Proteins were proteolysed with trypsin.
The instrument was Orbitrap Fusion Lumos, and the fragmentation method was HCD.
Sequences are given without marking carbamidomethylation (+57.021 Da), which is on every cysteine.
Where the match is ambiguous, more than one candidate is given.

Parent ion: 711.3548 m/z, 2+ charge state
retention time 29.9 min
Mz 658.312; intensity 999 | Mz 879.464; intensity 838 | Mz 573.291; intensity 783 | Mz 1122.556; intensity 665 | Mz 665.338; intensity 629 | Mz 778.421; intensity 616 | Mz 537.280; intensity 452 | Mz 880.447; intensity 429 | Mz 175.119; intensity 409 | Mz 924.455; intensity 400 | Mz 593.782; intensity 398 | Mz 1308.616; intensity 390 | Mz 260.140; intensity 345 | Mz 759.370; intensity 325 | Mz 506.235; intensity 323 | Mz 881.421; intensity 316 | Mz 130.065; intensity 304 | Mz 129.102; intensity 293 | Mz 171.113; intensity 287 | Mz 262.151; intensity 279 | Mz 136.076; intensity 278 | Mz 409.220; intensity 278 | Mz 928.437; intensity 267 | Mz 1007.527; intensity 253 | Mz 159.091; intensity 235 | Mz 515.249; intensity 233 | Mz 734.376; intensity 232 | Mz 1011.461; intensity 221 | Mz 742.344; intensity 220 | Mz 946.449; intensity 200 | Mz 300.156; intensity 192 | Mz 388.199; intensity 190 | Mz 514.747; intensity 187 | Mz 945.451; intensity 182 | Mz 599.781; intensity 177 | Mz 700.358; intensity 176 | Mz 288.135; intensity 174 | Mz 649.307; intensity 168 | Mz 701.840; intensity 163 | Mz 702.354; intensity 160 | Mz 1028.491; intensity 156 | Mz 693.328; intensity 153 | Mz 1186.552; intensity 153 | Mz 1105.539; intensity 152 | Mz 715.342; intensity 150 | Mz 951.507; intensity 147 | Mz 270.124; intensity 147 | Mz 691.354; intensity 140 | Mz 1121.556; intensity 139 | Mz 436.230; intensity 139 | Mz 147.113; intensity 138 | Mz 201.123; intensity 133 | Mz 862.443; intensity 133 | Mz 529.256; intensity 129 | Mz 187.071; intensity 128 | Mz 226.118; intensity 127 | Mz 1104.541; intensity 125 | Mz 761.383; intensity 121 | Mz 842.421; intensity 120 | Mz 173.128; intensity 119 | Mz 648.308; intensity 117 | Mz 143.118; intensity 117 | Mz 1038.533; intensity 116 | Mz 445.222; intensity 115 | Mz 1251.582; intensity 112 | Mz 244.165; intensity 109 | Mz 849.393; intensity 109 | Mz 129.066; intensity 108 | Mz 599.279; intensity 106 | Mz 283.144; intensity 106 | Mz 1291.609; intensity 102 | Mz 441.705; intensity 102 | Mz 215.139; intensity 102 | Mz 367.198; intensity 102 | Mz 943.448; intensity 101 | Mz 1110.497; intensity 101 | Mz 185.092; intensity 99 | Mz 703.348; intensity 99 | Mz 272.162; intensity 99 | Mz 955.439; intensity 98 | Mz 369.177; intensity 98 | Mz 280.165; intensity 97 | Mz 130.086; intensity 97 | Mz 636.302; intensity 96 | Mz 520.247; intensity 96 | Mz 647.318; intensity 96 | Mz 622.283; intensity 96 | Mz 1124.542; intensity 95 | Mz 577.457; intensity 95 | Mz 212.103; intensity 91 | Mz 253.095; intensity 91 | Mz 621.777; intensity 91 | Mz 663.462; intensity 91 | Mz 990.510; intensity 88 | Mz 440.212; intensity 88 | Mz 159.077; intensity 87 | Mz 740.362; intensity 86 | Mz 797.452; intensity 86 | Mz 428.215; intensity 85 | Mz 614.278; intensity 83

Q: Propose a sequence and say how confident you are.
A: LGES[Formyl]QTLQQFSR
Posterior probability: 0.90

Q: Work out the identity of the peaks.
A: {"143.118": "a2", "171.113": "b2", "175.119": "y1", "262.151": "y2", "272.162": "a3", "300.156": "b3", "409.220": "y3", "520.247": "y4-NH3", "537.280": "y4", "648.308": "y5-NH3", "665.338": "y5", "702.354": "precursor-H2O^2", "778.421": "y6", "862.443": "y7-NH3", "879.464": "y7", "1007.527": "y8", "1104.541": "y9-H2O", "1105.539": "y9-H2O isotope", "1122.556": "y9", "1308.616": "y11"}